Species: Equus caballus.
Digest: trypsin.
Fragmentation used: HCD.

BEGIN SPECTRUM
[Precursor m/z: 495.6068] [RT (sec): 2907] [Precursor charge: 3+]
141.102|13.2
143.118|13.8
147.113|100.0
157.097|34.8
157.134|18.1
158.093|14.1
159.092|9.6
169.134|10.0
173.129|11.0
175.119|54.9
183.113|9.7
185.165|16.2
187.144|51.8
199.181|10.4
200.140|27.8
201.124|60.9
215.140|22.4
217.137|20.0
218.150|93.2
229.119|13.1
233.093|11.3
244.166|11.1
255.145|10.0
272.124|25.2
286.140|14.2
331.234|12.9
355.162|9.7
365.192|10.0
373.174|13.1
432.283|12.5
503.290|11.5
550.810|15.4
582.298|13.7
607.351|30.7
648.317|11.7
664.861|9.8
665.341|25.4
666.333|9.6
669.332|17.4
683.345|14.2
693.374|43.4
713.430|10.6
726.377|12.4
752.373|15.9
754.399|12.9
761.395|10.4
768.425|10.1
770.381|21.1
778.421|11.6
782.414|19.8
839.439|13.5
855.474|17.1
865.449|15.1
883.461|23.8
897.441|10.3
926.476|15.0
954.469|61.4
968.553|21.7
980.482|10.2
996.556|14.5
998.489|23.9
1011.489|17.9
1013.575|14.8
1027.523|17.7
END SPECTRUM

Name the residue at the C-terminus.
Lysine, symbol K.

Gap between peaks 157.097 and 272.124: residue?
It works out to 115.027, which fits aspartate (D) (residue mass 115.027).

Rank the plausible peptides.
VGDLSPRQAETLAK (0.99)

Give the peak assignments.
y1	147.113
b2	157.097
y2-H2O	200.140
y2-NH3	201.124
y2	218.150
b3	272.124
internal GDL	286.140
y3	331.234
internal GDLS	373.174
y4	432.283
y10++	550.810
internal PRQAE	582.298
y11++	607.351
y12++	664.861
internal PRQAET	683.345
y13++	693.374
y9-NH3	996.556
y9	1013.575

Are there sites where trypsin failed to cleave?
Yes; the enzyme missed 1, after R7.